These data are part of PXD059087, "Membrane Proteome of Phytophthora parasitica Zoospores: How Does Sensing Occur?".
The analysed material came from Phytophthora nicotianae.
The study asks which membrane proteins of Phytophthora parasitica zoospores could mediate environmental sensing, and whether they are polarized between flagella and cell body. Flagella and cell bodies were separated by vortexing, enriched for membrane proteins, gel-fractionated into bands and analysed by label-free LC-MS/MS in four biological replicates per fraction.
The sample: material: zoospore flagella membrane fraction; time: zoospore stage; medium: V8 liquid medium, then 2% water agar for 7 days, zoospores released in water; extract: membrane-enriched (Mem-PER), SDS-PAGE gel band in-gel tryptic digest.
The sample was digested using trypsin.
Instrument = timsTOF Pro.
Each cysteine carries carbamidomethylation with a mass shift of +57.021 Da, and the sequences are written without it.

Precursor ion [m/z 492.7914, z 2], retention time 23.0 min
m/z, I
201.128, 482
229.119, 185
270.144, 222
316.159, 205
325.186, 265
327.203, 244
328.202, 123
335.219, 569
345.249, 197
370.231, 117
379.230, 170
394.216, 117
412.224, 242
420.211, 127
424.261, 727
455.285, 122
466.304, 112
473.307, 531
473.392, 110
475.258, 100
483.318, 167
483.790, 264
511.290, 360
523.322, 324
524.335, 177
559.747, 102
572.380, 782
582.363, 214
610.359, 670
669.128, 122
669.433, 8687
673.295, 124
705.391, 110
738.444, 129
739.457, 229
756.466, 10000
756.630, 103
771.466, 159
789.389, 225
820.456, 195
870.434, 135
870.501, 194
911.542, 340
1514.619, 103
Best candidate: DLSPVQVVK
Chance of being right: 99%
Modifications: none; Monoisotopic mass: 983.5651 Da; Intensity explained: 77%; Cleavages seen: 5 of 8; Measured neutral mass: 983.568 Da; Order taken from the database: D1-L2, V7-K9
Ions assigned: 229.119 b(2), 325.186 int. PVQ, 327.203 int. VQV, 335.219 y(6)(2+), 345.249 y(3), 473.307 y(4), 483.790 precursor-H2O(2+), 523.322 int. PVQVV, 572.380 y(5), 669.433 y(6), 738.444 y(7)-H2O, 756.466 y(7), 820.456 b(8)-H2O